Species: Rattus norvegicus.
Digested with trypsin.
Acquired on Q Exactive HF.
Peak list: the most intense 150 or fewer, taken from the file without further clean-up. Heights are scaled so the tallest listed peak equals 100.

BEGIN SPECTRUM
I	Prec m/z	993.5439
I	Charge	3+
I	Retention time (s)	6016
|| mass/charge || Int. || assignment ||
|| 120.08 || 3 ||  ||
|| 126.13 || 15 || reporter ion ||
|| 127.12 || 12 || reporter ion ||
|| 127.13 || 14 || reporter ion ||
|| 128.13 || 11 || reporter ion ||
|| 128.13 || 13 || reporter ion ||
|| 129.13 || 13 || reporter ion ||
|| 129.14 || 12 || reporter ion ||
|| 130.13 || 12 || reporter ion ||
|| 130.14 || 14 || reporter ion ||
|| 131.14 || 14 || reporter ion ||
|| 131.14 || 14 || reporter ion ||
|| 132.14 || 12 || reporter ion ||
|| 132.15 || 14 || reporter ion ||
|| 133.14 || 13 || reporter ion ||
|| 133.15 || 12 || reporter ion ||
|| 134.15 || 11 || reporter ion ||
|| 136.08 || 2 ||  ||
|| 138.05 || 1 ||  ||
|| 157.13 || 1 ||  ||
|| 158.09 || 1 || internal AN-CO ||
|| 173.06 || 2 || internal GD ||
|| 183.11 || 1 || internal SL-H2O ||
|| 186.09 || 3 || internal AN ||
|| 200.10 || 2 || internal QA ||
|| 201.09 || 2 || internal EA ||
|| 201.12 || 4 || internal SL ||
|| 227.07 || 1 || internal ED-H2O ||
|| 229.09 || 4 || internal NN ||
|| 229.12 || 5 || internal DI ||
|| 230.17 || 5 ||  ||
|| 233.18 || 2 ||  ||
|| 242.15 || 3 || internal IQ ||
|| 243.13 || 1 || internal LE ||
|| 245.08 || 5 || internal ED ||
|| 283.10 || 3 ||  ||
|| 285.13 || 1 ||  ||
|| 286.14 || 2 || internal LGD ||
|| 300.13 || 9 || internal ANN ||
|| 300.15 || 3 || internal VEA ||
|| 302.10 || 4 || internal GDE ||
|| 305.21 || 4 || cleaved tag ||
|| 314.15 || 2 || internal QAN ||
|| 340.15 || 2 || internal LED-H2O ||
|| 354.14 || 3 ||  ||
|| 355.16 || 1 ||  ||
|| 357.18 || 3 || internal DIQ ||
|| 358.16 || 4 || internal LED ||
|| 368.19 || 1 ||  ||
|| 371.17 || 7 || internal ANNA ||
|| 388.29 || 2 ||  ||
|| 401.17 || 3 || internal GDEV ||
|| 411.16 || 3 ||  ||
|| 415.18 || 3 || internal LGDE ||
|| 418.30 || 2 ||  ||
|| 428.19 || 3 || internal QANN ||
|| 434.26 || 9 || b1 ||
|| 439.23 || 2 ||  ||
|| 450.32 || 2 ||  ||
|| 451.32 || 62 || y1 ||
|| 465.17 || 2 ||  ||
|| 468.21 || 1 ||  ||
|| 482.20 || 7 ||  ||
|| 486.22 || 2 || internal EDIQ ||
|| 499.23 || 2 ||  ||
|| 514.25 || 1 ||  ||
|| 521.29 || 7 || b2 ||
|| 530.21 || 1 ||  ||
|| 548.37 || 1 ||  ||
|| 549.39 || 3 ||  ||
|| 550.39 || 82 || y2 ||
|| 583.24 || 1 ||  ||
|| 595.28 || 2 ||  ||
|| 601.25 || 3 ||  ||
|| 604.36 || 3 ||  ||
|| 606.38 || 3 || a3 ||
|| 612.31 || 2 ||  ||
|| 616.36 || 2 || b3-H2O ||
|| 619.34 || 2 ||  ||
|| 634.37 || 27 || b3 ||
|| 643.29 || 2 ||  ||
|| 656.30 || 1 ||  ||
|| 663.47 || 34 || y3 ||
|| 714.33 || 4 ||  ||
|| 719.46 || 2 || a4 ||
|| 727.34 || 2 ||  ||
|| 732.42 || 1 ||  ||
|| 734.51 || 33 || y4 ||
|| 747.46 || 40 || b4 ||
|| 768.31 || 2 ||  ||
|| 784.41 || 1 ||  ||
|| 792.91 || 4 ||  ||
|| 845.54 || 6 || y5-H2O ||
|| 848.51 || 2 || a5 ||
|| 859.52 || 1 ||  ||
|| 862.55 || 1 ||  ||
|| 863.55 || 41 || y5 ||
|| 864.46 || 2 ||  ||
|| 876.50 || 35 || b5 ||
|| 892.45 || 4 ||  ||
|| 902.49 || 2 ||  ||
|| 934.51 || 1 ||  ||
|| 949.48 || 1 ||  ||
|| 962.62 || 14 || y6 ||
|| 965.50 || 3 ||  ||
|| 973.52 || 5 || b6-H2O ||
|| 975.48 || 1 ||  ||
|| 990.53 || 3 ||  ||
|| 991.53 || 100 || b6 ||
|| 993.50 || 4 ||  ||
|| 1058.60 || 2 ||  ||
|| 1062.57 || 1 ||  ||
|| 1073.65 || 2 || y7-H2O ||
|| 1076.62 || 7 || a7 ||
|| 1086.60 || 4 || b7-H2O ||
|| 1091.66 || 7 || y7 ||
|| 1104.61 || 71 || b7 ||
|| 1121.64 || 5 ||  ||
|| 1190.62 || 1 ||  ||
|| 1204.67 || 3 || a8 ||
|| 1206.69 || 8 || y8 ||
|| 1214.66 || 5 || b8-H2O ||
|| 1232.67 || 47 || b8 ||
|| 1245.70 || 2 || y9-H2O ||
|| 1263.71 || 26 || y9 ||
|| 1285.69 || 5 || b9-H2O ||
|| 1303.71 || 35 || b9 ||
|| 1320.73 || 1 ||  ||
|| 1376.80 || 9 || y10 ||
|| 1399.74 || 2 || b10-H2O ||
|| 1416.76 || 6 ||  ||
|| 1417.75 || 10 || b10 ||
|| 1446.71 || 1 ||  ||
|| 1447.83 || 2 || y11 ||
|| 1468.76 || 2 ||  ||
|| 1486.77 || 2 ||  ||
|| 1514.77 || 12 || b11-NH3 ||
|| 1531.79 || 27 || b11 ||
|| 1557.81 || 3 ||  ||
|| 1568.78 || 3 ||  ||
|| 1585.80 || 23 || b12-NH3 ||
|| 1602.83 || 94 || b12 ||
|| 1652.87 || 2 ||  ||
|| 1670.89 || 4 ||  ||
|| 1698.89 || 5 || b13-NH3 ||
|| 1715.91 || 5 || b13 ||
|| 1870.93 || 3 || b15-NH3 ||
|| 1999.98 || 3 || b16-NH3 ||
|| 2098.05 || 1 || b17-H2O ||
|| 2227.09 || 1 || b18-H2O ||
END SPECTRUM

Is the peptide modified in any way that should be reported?
Yes. Mods: a TMTpro tag on the N-terminus and a TMTpro tag on K22.

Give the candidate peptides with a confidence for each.
(tmtpro)-ESLLEDIQANNALGDEVEAIVK(tmtpro), 99%